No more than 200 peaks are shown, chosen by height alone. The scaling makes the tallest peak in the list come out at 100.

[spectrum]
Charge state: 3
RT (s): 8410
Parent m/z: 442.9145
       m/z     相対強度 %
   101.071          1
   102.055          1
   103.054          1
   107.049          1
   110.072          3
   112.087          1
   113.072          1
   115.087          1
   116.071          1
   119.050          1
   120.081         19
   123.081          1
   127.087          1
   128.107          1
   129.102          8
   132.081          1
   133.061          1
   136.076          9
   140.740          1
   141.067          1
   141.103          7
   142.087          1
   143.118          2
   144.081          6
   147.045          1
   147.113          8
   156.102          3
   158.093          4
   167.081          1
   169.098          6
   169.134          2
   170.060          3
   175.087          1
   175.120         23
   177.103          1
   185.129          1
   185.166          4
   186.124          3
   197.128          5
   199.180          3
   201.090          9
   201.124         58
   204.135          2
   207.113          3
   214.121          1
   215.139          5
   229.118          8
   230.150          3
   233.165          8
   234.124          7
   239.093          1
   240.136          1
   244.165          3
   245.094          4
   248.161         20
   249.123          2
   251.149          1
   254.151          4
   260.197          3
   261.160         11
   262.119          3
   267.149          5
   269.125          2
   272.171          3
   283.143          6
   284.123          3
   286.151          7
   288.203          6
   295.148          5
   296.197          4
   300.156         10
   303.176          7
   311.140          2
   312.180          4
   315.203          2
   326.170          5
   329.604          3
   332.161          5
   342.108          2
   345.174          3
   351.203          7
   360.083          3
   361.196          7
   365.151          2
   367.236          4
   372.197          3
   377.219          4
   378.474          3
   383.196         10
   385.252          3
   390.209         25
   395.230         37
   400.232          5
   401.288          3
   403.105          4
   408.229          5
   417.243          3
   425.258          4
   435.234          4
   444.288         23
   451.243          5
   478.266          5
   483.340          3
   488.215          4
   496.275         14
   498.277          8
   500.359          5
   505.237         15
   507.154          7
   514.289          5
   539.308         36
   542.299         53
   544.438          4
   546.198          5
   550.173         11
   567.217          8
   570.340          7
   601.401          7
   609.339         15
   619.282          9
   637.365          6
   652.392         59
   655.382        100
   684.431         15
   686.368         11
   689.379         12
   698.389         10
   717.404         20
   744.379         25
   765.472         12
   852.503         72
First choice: NFNVSILNIHR
Confidence: 99%
Chemical formula: C59H95N19O16; Theoretical neutral mass: 1325.7204 Da; Error: +0.9 ppm; Bonds covered: 8 of 10; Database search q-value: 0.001; Protein's organism: Toxoplasma gondii; Measured neutral mass: 1325.722 Da
Identified fragments:
- y1, 175.120
- y2, 312.180
- y3, 425.258
- y4, 539.308
- y5, 652.392
- y6, 765.472
- y7, 852.503
- b2, 262.119
- y1-NH3, 158.093
- y2-NH3, 295.148
- y3-NH3, 408.229
- b2-NH3, 245.094
- a2, 234.124
- imm(H), 110.072
- imm(R-NH3), 112.087
- imm(F), 120.081

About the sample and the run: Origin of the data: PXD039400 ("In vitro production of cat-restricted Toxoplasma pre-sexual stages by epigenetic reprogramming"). Species listed for the study: Homo sapiens and Toxoplasma gondii RH. Recorded for this sample: strain: RH AP2XII-1 mAID / AP2XI-2 mAID; material: infected human foreskin fibroblast cells; genotype: AP2XII-1 and AP2XI-2 conditional double knockdown (auxin-inducible degron); treatment: indole-3-acetic acid (AP2 depletion); time: 48 h; medium: DMEM with 10% fetal bovine serum. The protease here was trypsin. Tandem mass spectra were obtained on Q Exactive HF.